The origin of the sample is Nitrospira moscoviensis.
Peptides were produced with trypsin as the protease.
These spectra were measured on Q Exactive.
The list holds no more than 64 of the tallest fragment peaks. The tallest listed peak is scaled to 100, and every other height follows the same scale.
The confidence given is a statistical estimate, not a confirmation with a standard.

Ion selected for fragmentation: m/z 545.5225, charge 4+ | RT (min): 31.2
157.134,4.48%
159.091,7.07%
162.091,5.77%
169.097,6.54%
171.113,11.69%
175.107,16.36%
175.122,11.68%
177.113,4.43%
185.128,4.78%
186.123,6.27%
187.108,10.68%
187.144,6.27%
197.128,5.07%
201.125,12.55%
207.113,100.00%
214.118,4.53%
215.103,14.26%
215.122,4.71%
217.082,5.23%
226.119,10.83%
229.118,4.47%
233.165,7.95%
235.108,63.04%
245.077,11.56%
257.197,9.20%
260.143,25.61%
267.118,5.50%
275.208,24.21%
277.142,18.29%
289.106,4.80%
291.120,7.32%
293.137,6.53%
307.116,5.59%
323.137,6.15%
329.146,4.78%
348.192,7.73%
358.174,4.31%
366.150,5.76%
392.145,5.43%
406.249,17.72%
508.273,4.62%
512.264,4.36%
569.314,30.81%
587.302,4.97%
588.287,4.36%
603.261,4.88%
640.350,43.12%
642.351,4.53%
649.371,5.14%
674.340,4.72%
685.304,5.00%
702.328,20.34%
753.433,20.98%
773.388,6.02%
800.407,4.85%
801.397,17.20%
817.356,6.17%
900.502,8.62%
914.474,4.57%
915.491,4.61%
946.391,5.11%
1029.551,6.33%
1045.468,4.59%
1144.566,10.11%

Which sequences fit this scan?
#1 YAVDNKMNVDEFLAYMKK (high, 99%)

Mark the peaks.
275.208 (y2), 406.249 (y3), 569.314 (y4), 640.350 (y5), 753.433 (y6), 900.502 (y7), 1029.551 (y8), 1144.566 (y9), 235.108 (b2), 257.197 (y2-H2O), 800.407 (y13-NH3^2), 207.113 (a2), 157.134 (int LA-CO), 171.113 (int AV), 185.128 (int LA), 186.123 (int NV-CO), 187.108 (int VD-CO), 214.118 (int NV), 215.103 (int VD), 217.082 (int DE-CO), 245.077 (int DE), 260.143 (int KM), 329.146 (int VDN), 348.192 (int LAY), 358.174 (int DNK), 366.150 (int AYM), 392.145 (int DEF)

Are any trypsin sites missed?
2 altogether: after K6 and K17.

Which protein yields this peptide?
ATP citrate lyase, alpha subunit (aclA, A0A0K2G940), residues 463 to 480.

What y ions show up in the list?
y2, y3, y4, y5, y6, y7, y8 and y9.

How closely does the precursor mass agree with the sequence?
The calculated m/z comes out at 545.5195, for an error of +5.5 ppm.